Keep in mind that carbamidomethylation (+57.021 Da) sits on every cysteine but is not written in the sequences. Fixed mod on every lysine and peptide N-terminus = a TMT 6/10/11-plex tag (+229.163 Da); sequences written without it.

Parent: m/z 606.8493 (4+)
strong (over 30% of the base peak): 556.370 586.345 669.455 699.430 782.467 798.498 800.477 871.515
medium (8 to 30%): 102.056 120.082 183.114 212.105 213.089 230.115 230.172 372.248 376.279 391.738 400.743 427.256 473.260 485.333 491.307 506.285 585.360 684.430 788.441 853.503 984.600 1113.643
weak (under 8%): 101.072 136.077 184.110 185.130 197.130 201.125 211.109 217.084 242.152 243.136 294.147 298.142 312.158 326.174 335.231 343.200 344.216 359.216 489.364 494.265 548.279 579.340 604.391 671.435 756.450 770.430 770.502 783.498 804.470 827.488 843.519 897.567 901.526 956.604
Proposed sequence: NAIGVVQQDVYLFDGSIK 90%
PTMs: only the fixed ones | Monoisotopic mass: 2423.3466 Da | Precursor error: +8.9 ppm | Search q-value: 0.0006 | Source protein: ABC transporter related (Dhaf_2528, B8FUE1) | Order not shown by the fragments: A2-G4, Q7-S16
Explained peaks: [(376.279, "y(1)+"), (489.364, "y(2)+"), (344.216, "b(1)+"), (585.360, "b(4)+"), (684.430, "b(5)+"), (783.498, "b(6)+"), (101.072, "immonium Q"), (120.082, "immonium F"), (136.077, "immonium Y"), (230.172, "whole tag")]

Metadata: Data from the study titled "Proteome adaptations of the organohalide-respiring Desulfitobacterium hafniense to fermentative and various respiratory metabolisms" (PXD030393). Sampled organism(s): Desulfitobacterium hafniense DCB-2. Sample details: strain: DCB-2; material: cells; extract: OFF-Gel peptide fraction; fraction: 01. The protease here was trypsin. Mass spectrometer Orbitrap Fusion Lumos, fragmentation HCD.